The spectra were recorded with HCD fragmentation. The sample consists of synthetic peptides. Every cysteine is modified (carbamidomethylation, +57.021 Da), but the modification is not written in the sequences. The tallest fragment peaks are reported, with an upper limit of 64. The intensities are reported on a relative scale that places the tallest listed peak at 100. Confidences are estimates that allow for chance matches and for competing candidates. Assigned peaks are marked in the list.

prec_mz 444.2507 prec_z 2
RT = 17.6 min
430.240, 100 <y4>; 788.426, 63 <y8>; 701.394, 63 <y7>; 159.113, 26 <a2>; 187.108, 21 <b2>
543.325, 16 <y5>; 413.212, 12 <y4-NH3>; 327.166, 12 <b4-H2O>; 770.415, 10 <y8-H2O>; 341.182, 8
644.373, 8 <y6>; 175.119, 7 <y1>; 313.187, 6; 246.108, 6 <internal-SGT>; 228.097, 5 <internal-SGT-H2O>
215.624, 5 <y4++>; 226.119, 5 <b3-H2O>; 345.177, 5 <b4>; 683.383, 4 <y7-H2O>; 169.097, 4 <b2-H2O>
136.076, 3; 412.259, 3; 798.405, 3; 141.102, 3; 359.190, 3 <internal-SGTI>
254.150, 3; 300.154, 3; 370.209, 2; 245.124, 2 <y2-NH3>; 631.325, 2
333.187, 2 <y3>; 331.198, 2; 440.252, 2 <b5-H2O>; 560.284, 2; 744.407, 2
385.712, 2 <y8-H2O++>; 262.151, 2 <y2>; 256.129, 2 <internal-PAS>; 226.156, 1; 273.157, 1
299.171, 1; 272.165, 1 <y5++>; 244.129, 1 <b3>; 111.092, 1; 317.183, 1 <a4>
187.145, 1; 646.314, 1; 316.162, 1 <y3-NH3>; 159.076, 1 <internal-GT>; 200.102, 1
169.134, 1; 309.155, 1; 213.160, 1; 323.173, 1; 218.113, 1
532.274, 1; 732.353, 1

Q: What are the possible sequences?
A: VSGTIPASR
Confidence in the match: 0.99

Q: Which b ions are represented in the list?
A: b2, b3 and b4.

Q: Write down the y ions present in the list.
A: y1, y2, y3, y4, y5, y6, y7 and y8.

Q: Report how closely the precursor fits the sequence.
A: Calculation gives m/z 444.2509, hence an error of -0.4 ppm.

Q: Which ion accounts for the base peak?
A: The ion at m/z 430.240 is y4, corresponding to the last 4 residues (PASR), charge 1+.